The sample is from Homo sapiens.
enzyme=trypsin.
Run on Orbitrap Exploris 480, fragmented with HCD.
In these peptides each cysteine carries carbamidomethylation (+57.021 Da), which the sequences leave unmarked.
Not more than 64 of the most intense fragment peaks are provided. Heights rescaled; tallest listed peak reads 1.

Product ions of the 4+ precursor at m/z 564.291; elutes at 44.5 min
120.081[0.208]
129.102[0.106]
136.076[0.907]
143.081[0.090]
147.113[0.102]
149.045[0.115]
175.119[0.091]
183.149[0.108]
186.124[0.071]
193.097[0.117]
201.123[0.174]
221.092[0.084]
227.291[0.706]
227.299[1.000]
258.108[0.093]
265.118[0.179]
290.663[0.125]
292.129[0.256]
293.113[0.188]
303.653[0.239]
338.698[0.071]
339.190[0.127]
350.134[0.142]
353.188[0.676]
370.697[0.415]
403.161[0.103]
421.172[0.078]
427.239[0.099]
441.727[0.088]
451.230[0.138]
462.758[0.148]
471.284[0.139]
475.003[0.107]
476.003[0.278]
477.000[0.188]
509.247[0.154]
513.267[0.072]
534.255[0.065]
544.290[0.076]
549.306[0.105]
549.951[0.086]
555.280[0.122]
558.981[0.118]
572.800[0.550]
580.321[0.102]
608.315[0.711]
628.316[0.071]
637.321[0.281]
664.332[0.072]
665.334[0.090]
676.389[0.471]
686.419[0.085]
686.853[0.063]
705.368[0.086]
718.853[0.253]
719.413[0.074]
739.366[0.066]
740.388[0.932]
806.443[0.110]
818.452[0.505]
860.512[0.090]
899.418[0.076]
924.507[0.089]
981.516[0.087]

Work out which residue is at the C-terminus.
It is arginine (R).

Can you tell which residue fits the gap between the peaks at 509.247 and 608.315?
Measured gap 99.068 versus residue mass 99.068: a match to valine (V).

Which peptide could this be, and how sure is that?
GVTHNVPIYEGYALPHAIM[+15.9949]R
ID confidence: 85%
Could also be: GVTHNVPIYEGYALP[+15.9949]HAIMR (10%)
The fragments leave the site open.

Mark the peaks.
y1 = 175.12, y6 = 740.39, y6²⁺ = 370.70, y7²⁺ = 427.24, y8 = 924.51, y8²⁺ = 462.76, y9²⁺ = 544.29, y10²⁺ = 572.80, y11²⁺ = 637.32, y12²⁺ = 718.85, b5 = 509.25, b6 = 608.32, b7 = 705.37, b7²⁺ = 353.19, b8 = 818.45, b9 = 981.52, y6-CH4SO = 676.39, y6-CH4SO²⁺ = 338.70, y8-CH4SO = 860.51, y11-H2O²⁺ = 628.32, y12-CH4SO²⁺ = 686.85, a2 = 129.10, a6 = 580.32, internal GY-CO = 193.10, internal VT = 201.12, internal GY = 221.09, internal YE-CO = 265.12, internal GYA = 292.13, internal YE = 293.11, internal YEG = 350.13, internal EGYA = 421.17, immonium Y = 136.08